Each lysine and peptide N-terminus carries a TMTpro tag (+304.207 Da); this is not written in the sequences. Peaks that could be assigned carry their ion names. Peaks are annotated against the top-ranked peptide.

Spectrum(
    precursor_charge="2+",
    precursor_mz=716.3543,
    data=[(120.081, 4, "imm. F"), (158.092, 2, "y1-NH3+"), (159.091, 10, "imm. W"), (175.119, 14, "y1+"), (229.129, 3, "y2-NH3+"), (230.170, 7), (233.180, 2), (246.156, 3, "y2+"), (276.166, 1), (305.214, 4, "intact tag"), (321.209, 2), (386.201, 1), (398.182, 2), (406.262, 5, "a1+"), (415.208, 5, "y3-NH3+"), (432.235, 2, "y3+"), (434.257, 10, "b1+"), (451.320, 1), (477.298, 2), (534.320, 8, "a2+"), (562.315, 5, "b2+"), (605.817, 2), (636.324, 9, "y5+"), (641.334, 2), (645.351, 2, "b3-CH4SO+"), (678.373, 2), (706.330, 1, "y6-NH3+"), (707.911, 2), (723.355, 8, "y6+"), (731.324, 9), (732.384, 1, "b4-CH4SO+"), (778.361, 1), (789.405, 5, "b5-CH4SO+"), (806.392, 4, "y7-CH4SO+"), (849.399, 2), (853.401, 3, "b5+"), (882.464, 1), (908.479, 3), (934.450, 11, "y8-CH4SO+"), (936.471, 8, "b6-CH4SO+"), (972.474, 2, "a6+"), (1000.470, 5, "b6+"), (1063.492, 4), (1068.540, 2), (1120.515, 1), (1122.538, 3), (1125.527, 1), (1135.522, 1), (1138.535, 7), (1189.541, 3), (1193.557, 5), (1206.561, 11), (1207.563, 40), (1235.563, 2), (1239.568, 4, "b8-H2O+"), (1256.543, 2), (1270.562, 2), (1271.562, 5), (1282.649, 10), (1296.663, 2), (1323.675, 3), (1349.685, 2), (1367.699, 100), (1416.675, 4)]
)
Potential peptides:
- EQM(ox)SGFWAR, probability 99%
Mods: oxidation on M3
Intensity explained: 35%
Bond coverage: 8 of 8
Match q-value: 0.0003
Source protein: Laminin subunit beta-3 (Lamb3, Q61087)

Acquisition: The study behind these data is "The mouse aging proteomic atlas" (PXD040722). Origin (species): Mus musculus. Proteins were digested with trypsin. Which instrument? Orbitrap Fusion Lumos.